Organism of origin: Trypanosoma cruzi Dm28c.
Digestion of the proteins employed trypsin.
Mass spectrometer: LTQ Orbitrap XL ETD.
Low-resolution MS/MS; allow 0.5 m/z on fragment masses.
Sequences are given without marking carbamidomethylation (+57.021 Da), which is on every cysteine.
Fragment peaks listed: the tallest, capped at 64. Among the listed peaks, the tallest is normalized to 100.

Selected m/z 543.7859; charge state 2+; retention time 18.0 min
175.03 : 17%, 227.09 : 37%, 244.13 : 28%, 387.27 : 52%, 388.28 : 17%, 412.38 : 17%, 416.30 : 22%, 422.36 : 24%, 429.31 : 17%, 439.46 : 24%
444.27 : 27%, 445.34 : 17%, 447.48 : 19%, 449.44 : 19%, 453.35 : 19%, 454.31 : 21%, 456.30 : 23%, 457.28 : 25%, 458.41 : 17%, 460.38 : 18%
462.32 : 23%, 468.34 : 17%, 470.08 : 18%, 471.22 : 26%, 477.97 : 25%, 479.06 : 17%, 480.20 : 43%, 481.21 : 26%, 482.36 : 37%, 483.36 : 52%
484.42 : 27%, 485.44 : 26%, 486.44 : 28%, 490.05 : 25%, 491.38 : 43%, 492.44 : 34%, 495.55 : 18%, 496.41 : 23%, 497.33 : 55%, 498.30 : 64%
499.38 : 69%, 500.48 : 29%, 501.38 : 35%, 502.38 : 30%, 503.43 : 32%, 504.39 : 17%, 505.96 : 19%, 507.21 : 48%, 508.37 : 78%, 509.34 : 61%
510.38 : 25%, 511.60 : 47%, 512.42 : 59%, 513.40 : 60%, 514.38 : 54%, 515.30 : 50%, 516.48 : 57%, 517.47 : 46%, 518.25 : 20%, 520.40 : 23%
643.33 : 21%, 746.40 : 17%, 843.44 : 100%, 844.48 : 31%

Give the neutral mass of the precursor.
1085.557 Da, obtained as 2 × (m/z − 1.00728).

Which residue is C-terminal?
Arginine (R)

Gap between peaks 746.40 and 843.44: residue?
The gap comes to 97.04. The residue that fits is proline (P), residue mass 97.05.

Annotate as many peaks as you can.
{"y_1 +R": 175.03, "y_4 +PAT": 444.27, "y_7 +SQS": 746.40, "y_8 +P": 843.44, "y_8^2": 422.36, "b_2 +SR": 244.13, "b_6": 643.33, "b_2-17": 227.09, "y_8 isotope": 844.48}

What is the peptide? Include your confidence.
1. SRPSQSPATR [98%]

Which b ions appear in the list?
b2 and b6.

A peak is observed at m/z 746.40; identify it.
The peak at m/z 746.40 belongs to y_7, i.e. the last 7 residues (SQSPATR), charge 1+.

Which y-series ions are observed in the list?
y1, y4, y7 and y8.

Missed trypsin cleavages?
No missed cleavages.